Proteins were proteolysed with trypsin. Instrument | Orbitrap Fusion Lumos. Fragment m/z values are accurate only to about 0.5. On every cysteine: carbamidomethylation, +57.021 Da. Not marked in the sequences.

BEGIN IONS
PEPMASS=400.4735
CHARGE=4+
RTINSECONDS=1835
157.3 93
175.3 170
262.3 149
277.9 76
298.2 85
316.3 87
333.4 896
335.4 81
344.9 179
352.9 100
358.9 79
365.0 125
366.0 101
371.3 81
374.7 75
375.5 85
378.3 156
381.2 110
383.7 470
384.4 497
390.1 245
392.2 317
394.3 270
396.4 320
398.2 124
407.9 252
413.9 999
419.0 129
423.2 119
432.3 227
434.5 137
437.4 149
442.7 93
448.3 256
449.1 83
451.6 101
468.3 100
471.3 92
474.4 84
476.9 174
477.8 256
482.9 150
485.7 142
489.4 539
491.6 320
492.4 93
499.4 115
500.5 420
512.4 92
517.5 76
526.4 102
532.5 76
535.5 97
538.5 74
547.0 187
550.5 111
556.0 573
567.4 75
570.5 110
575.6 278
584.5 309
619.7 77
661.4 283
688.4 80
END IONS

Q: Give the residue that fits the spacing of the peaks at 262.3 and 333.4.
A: Subtraction gives 71.1, which matches the residue mass of alanine (A) (71.0).

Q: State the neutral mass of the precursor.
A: In daltons, 1597.865, from (m/z − 1.00728) × 4.

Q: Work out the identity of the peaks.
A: 333.4 -> y3, 556.0 -> b9++, 489.4 -> y5, 383.7 -> b6++, 396.4 -> prec-H2O++++, 584.5 -> b10++, 448.3 -> b7++, 432.3 -> y4, 175.3 -> y1, 262.3 -> y2, 352.9 -> y7++, 277.9 -> b4++

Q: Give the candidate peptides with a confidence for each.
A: QIRRPDESKGVASR
Probability: 0.99

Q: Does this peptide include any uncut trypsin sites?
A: 2: after R3 and K9.

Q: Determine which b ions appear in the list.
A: b4, b6, b7, b9 and b10.